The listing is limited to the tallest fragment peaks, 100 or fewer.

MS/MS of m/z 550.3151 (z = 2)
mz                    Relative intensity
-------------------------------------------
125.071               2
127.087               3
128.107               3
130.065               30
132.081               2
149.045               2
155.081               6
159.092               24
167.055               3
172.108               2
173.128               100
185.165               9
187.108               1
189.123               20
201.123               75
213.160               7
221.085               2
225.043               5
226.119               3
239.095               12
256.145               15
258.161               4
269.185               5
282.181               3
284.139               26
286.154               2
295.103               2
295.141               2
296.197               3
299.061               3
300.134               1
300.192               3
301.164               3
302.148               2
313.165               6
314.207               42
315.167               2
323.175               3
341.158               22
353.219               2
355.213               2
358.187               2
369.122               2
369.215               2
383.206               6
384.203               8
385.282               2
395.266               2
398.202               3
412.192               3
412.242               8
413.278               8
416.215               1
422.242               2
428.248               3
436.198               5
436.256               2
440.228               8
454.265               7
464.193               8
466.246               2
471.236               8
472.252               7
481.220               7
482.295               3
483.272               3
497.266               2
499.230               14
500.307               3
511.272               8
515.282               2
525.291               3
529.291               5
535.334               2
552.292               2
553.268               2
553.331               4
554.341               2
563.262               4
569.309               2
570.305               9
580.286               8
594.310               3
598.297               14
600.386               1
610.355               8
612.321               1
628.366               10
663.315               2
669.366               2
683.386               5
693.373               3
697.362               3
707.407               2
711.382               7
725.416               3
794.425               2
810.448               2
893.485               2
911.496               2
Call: SIIVSAGPWVA
Match confidence: 0.99
Competing matches: nothing close
Modified residues: none; Precursor error: +7.5 ppm; Protein: Beta-crystallin B1 (CRYBB1, P53674); Protein positions: 93-103; Taxon: Homo sapiens; Specificity: one end was not made by the enzyme; Residues whose order the peaks leave open: S1-I2, A6-G7, V10-A11
Interpreted peaks:
173.128	a2
201.123	b2
314.207	b3
284.139	int PW
159.092	Imm-W
341.158	int GPW
189.123	y2
256.145	int PW-CO
628.366	b7
185.165	int IV-CO
440.228	int GPWV
413.278	b4
610.355	b7-H2O
213.160	int IV
472.252	y4
383.206	int PWV
155.081	int GP
553.331	b6-H2O
258.161	int WV-CO
300.192	int IVS
282.181	int IVS-H2O
482.295	b5-H2O
500.307	b5
127.087	int GP-CO
725.416	b8
226.119	int AGP
296.197	b3-H2O
315.167	int VSAG
385.282	a4
286.154	int WV
395.266	b4-H2O
707.407	b8-H2O
911.496	b9
893.485	b9-H2O
187.108	int VS

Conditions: Origin (species): Homo sapiens. Recorded for this sample: material: lens fiber cells; extract: urea-insoluble fraction; lens region: outer nucleus. Cleavage enzyme: trypsin. Acquisition details: instrument Q Exactive, fragmentation HCD.